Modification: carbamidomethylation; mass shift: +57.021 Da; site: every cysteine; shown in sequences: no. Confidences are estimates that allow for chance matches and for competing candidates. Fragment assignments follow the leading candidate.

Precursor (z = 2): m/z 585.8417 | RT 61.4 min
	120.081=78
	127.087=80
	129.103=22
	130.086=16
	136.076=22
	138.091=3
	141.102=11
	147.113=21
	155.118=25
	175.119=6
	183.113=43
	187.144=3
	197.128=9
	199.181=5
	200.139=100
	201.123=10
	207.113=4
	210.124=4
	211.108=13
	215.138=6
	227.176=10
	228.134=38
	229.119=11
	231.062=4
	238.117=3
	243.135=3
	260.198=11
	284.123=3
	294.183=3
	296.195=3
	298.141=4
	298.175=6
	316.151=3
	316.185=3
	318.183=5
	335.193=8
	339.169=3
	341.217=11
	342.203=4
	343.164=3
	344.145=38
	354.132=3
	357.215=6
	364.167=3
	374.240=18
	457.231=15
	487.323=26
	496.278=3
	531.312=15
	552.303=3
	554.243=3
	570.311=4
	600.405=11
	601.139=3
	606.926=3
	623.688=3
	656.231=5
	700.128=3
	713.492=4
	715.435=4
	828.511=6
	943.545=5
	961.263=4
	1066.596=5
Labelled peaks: {"y1-H2O": 129.103, "y1-NH3": 130.086, "y1": 147.113, "a2": 200.139, "b2-H2O": 210.124, "b2-NH3": 211.108, "b2": 228.134, "y2": 260.198, "int(ILN)": 341.217, "int(DLI)": 342.203, "b3": 343.164, "int(LDD)": 344.145, "y3-NH3": 357.215, "y3": 374.240, "int(LDDL)": 457.231, "y4": 487.323, "b5-NH3": 554.243, "y5": 600.405, "y6": 713.492, "y7": 828.511, "y8": 943.545}
First choice: NLDDLILNIK
Confidence: firm
Alternatives: none
Chemical formula: C52H91N13O17; Theoretical neutral mass: 1169.6656 Da; Error: +2.8 ppm; Share of listed intensity explained: 46%; Cleavages seen: 8 of 9; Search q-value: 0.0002

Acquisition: Conditions of this sample: organism: Treponema pedis; material: cell pellet. Digestion was done with trypsin. MS instrument: Q Exactive.